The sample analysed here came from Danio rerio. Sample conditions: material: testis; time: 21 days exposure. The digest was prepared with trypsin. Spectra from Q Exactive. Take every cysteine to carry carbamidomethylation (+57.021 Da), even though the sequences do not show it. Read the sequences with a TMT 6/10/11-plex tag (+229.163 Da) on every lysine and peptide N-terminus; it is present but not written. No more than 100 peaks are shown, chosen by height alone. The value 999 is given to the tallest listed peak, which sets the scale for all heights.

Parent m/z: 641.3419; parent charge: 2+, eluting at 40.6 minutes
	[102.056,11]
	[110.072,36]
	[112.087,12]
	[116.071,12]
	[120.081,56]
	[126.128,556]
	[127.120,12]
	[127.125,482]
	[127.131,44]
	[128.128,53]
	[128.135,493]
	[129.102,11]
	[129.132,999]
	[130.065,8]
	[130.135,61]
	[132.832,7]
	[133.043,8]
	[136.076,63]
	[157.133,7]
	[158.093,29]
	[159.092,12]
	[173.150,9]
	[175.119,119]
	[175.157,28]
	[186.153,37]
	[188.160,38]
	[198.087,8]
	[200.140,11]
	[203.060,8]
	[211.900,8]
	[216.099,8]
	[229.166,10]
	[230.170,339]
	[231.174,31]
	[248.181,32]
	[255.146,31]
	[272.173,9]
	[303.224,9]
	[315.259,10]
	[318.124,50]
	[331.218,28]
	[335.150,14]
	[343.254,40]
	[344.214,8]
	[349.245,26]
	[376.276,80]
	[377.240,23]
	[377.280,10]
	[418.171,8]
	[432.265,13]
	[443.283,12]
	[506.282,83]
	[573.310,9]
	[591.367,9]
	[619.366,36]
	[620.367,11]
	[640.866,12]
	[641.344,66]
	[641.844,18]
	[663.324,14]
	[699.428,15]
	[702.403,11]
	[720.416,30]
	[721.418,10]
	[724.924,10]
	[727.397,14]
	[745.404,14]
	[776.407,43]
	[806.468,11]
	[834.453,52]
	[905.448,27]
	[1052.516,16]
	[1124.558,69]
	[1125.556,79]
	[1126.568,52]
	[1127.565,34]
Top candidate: FELTNICR (prob. 0.99)
Theoretical neutral mass: 1280.6750 Da | Taxon: Danio rerio | Order not fixed by the main ion series: none
Assigned peaks: 175.119 -> y_1+ +R, 335.150 -> y_2+ +C, 663.324 -> y_5+ +TNI, 776.407 -> y_6+ +L, 905.448 -> y_7+ +E, 377.240 -> b_1+ +F, 506.282 -> b_2+ +E, 619.366 -> b_3+ +L, 720.416 -> b_4+ +T, 834.453 -> b_5+ +N, 158.093 -> y_1-NH3+, 318.124 -> y_2-NH3+, 702.403 -> b_4-H2O+, 349.245 -> a_1+, 591.367 -> a_3+, 641.344 -> prec++, 102.056 -> E immonium, 112.087 -> R-NH3 immonium, 120.081 -> F immonium, 133.043 -> C(cam) immonium, 230.170 -> intact tag, 126.128 -> reporter ion, 127.120 -> reporter ion, 127.125 -> reporter ion, 127.131 -> reporter ion, 128.128 -> reporter ion, 128.135 -> reporter ion, 129.132 -> reporter ion, 130.135 -> reporter ion, 231.174 -> intact tag isotope, 620.367 -> b_3+ isotope, 641.844 -> prec++ isotope, 721.418 -> b_4+ isotope